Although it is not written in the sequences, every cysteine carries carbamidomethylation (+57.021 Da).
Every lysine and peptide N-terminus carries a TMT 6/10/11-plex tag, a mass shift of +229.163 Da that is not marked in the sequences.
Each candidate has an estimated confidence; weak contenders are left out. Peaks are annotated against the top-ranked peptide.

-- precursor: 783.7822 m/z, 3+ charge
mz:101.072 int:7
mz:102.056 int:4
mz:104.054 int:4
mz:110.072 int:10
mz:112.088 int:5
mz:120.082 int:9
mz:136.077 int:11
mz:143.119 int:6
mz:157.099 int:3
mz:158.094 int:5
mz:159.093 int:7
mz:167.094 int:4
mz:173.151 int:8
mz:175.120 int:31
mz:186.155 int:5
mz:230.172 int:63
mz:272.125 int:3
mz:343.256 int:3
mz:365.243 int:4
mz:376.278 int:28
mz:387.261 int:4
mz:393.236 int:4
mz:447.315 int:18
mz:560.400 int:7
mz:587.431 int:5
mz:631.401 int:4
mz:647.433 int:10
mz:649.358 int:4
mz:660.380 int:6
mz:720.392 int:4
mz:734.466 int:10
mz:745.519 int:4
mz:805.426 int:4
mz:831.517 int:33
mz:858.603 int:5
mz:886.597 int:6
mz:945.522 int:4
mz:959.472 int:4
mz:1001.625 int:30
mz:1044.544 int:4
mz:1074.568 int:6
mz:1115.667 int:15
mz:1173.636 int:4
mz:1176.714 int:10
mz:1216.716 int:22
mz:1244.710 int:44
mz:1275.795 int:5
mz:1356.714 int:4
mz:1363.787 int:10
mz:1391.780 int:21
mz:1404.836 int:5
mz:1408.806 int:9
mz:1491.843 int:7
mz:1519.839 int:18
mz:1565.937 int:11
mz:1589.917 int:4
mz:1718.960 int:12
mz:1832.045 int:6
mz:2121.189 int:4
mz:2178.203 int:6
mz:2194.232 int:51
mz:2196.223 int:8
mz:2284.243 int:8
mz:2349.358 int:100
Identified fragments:
  175.120 y_1 +R
  631.401 y_5
  945.522 y_8 +GQE
  1074.568 y_9 +E
  1173.636 y_10 +V
  393.236 b_1 +Y
  649.358 b_4 +AGQ
  720.392 b_5 +A
  1176.714 b_7 +VK
  1275.795 b_8 +V
  1404.836 b_9 +E
  1589.917 b_11 +GQ
  1718.960 b_12 +E
  1832.045 b_13 +L
  158.094 y_1-17
  365.243 a_1
  2349.358 p
  101.072 immonium Q
  102.056 immonium E
  104.054 immonium M
  112.088 immonium R-17
  136.077 immonium Y
  230.172 tag ion
Candidates: {"YAGQAVKVEGQELLVMR": "99%"}
PTMs: only the fixed ones | Calculated monoisotopic mass: 2348.3292 Da | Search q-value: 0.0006 | Species: Cupriavidus necator | Measured neutral mass: 2348.325 Da

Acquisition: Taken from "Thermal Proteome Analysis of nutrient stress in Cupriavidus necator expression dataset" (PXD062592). The sample was taken from Cupriavidus necator H16. Proteolytic enzyme: trypsin. Which instrument? Q Exactive. Fragment m/z values are singly charged equivalents where a charge could be assigned, and as recorded otherwise.